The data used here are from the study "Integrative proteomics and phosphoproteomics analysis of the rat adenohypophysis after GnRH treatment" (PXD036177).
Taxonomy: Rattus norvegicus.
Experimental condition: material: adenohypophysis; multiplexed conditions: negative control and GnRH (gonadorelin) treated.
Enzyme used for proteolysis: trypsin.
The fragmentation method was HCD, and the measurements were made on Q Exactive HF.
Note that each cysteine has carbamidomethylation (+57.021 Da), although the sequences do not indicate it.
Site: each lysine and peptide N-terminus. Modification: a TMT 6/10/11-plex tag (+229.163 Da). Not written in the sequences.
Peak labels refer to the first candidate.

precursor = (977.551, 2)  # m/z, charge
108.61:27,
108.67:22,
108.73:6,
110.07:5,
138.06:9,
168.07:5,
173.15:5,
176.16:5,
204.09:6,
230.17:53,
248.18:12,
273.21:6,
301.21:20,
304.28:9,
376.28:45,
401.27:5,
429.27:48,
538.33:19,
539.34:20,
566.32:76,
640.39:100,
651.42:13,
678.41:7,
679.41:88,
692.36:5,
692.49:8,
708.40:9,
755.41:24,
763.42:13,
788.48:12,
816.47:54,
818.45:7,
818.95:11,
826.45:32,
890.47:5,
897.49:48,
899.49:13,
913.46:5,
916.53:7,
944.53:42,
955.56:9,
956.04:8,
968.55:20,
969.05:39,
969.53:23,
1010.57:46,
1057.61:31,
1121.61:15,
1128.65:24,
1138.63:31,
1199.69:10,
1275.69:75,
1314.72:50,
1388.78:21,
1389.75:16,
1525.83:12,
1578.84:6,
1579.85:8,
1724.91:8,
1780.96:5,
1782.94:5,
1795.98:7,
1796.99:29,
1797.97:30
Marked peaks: 110.07 imm. H | 230.17 cleaved tag | 273.21 a1 | 301.21 b1 | 376.28 y1 | 401.27 a2 | 429.27 b2 | 538.33 a3 | 539.34 y2 | 566.32 b3 | 640.39 y3 | 651.42 a4 | 679.41 b4 | 755.41 y4 | 763.42 y11^2 | 788.48 a5 | 816.47 b5 | 818.45 y12-H2O^2 | 818.95 y12-NH3^2 | 826.45 y5 | 897.49 y6 | 916.53 a6 | 944.53 b6 | 968.55 precursor-H2O^2 | 969.05 precursor-NH3^2 | 1010.57 y7 | 1057.61 b7 | 1121.61 y8-NH3 | 1128.65 b8 | 1138.63 y8 | 1199.69 b9 | 1275.69 y9 | 1314.72 b10 | 1388.78 y10 | 1525.83 y11 | 1578.84 b12 | 1579.85 b12 13C
Rank 1: AQHLHQLAADTYK
Match confidence: confident
Modifications: only the fixed ones; Chemical formula: C82[13C]8H142N22[15N]2O24; Theoretical neutral mass: 1953.0838 Da; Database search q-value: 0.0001; Species: Rattus norvegicus; Measured neutral mass: 1953.087 Da; Stretches of unproven order: none